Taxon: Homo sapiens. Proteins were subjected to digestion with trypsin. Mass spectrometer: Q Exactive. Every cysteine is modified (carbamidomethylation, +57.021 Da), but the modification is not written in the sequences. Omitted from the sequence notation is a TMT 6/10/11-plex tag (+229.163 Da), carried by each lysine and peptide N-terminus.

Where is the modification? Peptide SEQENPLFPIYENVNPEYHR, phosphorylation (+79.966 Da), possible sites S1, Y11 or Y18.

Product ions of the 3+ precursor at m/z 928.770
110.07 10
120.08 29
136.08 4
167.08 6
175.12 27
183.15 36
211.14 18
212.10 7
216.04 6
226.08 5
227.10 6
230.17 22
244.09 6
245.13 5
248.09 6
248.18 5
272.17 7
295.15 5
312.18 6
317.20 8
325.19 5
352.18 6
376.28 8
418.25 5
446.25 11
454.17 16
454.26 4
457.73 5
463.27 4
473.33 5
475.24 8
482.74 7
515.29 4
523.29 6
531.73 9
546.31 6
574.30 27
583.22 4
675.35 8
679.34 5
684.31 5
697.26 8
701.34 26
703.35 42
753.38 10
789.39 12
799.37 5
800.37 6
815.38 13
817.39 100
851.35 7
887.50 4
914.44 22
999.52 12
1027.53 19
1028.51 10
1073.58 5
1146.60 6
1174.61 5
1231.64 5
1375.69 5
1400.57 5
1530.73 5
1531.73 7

The site turns out to be Y11: SEQENPLFPIY(+79.97)ENVNPEYHR. Modification at Y11 explains y3 at 475.24, y5 at 701.34 and y6 at 815.38; modification at Y18 does not. The observation of b3 at 574.30, b4 at 703.35 and b5 at 817.39 is consistent with Y11 and inconsistent with S1.

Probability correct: 0.99
Identified fragments: Imm-H 110.07, Imm-F 120.08, Imm-Y 136.08, y1 175.12, internal PL-CO 183.15, internal PL 211.14, internal NP 212.10, Imm-Y(ph) 216.04, internal EN-H2O 226.08, internal PE 227.10, cleaved tag 230.17, internal EN 244.09, internal FP 245.13, y2-NH3 295.15, y2 312.18, b1 317.20, internal NPL 325.19, a2 418.25, b2 446.25, internal PIY(+79.97) 454.17, y7 2+ 457.73, y3 475.24, a3 546.31, b3 574.30, internal PIY(+79.97)E 583.22, a4 675.35, y5-NH3 684.31, internal PIY(+79.97)EN 697.26, y5 701.34, b4 703.35, a5 789.39, b5-H2O 799.37, b5-NH3 800.37, y6 815.38, b5 817.39, b6 914.44, b7 1027.53, y10 1400.57